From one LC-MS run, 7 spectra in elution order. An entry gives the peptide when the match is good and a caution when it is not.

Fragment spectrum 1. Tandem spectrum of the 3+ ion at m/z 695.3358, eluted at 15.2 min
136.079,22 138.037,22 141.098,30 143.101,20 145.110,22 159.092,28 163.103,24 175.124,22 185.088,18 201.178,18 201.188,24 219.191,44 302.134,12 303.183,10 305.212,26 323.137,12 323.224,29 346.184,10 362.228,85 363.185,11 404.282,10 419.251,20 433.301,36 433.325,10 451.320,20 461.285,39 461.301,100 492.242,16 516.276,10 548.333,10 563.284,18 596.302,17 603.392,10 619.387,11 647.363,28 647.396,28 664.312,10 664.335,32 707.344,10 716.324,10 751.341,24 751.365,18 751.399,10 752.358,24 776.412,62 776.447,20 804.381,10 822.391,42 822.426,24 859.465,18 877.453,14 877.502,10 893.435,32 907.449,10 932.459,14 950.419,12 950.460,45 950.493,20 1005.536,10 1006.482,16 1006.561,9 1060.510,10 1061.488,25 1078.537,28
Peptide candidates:
- [+304.2054]-GVWETEQGAASTAETSR (prob. 99%)
Formula: C80[13C]7H138N25[15N]O33 | Calculated monoisotopic mass: 2083.0125 Da | Bond coverage: 10 of 16 | Peptide ends: one end was not made by the enzyme
Peaks accounted for: {"159.092": "immonium W", "302.134": "internal-TAE", "305.212": "cleaved tag", "362.228": "b1+", "433.301": "a2+", "461.301": "b2+", "492.242": "y4+", "563.284": "y5+", "619.387": "a3+", "664.335": "y6+", "751.365": "y7+", "776.412": "b4+", "804.381": "y8-H2O+", "822.391": "y8+", "859.465": "b5-H2O+", "893.435": "y9+", "932.459": "y10-H2O+", "950.460": "y10+", "1060.510": "y11-H2O+", "1061.488": "y11-NH3+"}

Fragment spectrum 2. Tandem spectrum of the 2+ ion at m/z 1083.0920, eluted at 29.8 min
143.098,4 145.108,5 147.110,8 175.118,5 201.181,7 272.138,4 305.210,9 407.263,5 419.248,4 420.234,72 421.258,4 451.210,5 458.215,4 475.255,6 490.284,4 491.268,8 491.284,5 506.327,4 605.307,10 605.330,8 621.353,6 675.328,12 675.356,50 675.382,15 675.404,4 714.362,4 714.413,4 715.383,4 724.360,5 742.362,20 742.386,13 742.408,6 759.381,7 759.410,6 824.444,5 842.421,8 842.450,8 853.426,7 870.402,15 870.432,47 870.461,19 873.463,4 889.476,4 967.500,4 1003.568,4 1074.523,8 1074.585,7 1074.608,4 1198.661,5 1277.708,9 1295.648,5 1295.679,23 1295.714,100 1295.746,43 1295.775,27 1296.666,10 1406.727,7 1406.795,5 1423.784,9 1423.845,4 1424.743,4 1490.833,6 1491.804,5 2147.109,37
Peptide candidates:
- [+304.2054]-N[+0.9840]ANHQPPVLVDLSWNR (prob. 75%)
Peaks accounted for: {"175.118": "y1+", "272.138": "y2-NH3+", "420.234": "b1+", "451.210": "internal-ANHQ", "458.215": "y3-NH3+", "491.284": "b2+", "605.330": "b3+", "675.356": "y5+", "724.360": "b4-H2O+", "742.386": "b4+", "842.450": "a5+", "853.426": "b5-NH3+", "870.432": "b5+", "873.463": "y15++", "967.500": "b6+", "1198.661": "y10+", "1277.708": "y11-H2O+", "1295.714": "y11+", "1406.727": "y12-NH3+", "1423.784": "y12+"}

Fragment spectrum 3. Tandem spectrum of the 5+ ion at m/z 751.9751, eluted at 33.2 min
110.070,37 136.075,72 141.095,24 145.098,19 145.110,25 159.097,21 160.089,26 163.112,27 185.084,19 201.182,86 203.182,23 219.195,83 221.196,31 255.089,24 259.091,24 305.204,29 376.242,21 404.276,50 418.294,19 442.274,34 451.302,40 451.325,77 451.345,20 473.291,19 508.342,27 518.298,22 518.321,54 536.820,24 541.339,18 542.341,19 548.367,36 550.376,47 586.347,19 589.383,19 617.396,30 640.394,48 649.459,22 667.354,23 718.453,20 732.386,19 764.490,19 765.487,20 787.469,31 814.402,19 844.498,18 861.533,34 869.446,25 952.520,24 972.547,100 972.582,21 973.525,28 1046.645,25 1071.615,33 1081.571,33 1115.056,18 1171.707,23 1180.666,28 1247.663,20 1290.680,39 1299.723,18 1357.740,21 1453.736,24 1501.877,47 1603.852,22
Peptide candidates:
- [+304.2054]-VNVTNNDGNFFHYSVAFAYEDGRPVEGK[+304.2054] isolated at M+1 (prob. 35%)
- [+304.2054]-VNVTNN[+0.9840]DGNFFHYSVAFAYEDGRPVEGK[+304.2054] (prob. 15%)
- [+304.2054]-VNVTNNDGN[+0.9840]FFHYSVAFAYEDGRPVEGK[+304.2054] (prob. 15%)
- [+304.2054]-VNVTN[+0.9840]NDGNFFHYSVAFAYEDGRPVEGK[+304.2054] (prob. 10%)
Deamidation and a 13C precursor both add about 1 Da.
Peaks accounted for, assuming the first: {"110.070": "immonium H", "136.075": "immonium Y", "404.276": "b1+", "451.325": "y1+", "508.342": "y2+", "518.321": "b2+", "617.396": "b3+", "718.453": "b4+", "972.582": "y6-NH3+", "1046.645": "y7+", "1115.056": "y17++", "1290.680": "y9+", "1453.736": "y10+"}

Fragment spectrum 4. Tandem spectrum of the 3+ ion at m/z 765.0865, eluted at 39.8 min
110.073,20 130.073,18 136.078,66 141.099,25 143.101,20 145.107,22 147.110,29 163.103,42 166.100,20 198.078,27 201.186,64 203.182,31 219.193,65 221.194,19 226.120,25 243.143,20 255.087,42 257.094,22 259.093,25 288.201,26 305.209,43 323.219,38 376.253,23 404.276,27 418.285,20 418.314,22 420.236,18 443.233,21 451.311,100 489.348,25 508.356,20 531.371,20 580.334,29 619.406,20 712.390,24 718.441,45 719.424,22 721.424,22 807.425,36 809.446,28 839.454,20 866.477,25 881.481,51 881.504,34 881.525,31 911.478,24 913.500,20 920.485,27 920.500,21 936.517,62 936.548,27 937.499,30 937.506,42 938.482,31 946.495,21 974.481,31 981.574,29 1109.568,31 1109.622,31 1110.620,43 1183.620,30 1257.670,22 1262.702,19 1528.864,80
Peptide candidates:
- [+304.2054]-AITQYVEFVPQMEK[+304.2054] isolated at M+2 (prob. 85%)
- [+304.2054]-AITQ[+0.9840]YVEFVPQMEK[+304.2054] isolated at M+1 (prob. 10%)
Deamidation and a 13C precursor both add about 1 Da.
Formula: C91[13C]14H167N23[15N]2O29S | Calculated monoisotopic mass: 2290.2493 Da | Bond coverage: 7 of 13
Peaks accounted for, assuming the first: {"136.078": "immonium Y", "376.253": "b1+", "420.236": "y4++", "451.311": "y1+", "718.441": "b4+", "839.454": "y4+", "881.504": "b5+", "936.517": "y5+", "1109.622": "b7+", "1110.620": "b7+ M+1"}

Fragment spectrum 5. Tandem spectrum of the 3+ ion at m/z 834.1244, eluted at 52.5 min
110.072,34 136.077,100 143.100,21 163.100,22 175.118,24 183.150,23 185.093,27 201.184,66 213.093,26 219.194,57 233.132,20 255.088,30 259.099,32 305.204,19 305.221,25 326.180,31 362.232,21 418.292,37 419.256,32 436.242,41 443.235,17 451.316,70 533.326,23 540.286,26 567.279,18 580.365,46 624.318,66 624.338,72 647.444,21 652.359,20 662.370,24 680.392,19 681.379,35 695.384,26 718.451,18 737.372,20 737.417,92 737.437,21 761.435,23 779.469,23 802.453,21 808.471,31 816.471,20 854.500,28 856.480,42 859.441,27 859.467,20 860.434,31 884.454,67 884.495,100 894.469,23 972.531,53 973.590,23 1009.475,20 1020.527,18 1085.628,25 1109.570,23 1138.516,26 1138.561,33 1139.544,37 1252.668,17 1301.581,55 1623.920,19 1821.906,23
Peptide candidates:
- [+304.2054]-GFDLFITTAPIPDLN[+0.9840]EK[+304.2054] (prob. 99%)
Formula: C102[13C]14H182N24[15N]2O34 | Calculated monoisotopic mass: 2499.3722 Da | Bond coverage: 8 of 16
Peaks accounted for: {"362.232": "b1+", "451.316": "y1+", "580.365": "y2+", "624.338": "b3+", "695.384": "y3+", "737.417": "b4+", "808.471": "y4+", "884.495": "b5+", "1252.668": "b9-H2O+"}

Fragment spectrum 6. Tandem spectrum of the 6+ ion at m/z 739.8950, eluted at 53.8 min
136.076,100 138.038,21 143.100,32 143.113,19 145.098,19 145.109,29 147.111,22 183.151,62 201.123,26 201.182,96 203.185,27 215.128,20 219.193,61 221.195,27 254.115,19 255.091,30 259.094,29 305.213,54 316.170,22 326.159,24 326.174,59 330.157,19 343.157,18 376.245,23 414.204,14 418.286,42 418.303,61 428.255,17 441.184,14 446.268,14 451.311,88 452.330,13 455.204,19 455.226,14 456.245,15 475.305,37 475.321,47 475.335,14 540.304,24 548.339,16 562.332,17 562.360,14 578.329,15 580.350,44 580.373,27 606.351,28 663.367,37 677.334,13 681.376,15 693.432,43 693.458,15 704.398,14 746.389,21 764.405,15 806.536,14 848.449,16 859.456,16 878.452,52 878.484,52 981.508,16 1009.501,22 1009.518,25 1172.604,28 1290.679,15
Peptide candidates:
- [+304.2054]-LGMGTNMYPSSALLGQDK[+304.2054]DESIAALPIDELIEK[+304.2054] isolated at M+2 (prob. 75%)
- [+304.2054]-LGMGTNMYPSSALLGQ[+0.9840]DK[+304.2054]DESIAALPIDELIEK[+304.2054] isolated at M+1 (prob. 10%)
Deamidation and a 13C precursor both add about 1 Da.
Peaks accounted for, assuming the first: {"136.076": "immonium Y", "305.213": "cleaved tag", "326.174": "internal-PID", "414.204": "internal-LGQD", "418.303": "b1+", "451.311": "y1+", "475.321": "b2+", "562.360": "y2-H2O+", "580.350": "y2+", "606.351": "b3+", "663.367": "internal-DK[+304.2054]D", "693.458": "y3+", "806.536": "y4+", "878.484": "b6+", "1009.518": "b7+", "1172.604": "b8+"}

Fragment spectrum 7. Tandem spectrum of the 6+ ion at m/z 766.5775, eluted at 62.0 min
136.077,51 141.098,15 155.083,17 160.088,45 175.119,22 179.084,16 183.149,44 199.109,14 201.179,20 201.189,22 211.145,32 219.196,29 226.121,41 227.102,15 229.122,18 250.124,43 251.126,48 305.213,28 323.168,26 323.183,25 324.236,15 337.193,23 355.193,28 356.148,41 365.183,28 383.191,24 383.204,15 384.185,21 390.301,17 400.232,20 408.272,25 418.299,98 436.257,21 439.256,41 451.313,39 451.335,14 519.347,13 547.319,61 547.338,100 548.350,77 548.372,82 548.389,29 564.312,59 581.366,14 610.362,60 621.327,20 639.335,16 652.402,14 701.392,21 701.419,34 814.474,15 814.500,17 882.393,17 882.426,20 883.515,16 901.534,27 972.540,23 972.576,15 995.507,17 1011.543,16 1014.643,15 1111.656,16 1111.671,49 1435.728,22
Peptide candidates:
- [+304.2054]-IEPGLSAYADNPEEAAESLIPLLDEAQDIIPPQLQPK[+304.2054] isolated at M+1 (prob. 75%)
- [+304.2054]-IEPGLSAYADNPEEAAESLIPLLDEAQ[+0.9840]DIIPPQLQPK[+304.2054] (prob. 5%)
- [+304.2054]-IEPGLSAYADN[+0.9840]PEEAAESLIPLLDEAQDIIPPQLQPK[+304.2054] (prob. 5%)
Deamidation and a 13C precursor both add about 1 Da.
Peaks accounted for, assuming the first: {"136.077": "immonium Y", "305.213": "cleaved tag", "356.148": "internal-PEE", "390.301": "a1+", "418.299": "b1+", "436.257": "internal-IPPQ", "439.256": "internal-PLLD", "451.313": "y1+", "519.347": "a2+", "547.338": "b2+", "548.372": "y2+", "564.312": "internal-PPQLQ", "639.335": "internal-PLLDEA", "701.419": "b4+", "814.500": "b5+", "883.515": "b6-H2O+", "901.534": "b6+", "972.576": "b7+", "1014.643": "y6+", "1111.671": "y7+", "1435.728": "b11+"}

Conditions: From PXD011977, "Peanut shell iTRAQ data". The biological material was derived from Arachis hypogaea. Recorded for this sample: run type: fraction series; material: shell; extract: high-pH reversed-phase peptide fraction; itraq channels: mixed treatment conditions. Proteolysis was carried out with trypsin. Spectra from TripleTOF 5600.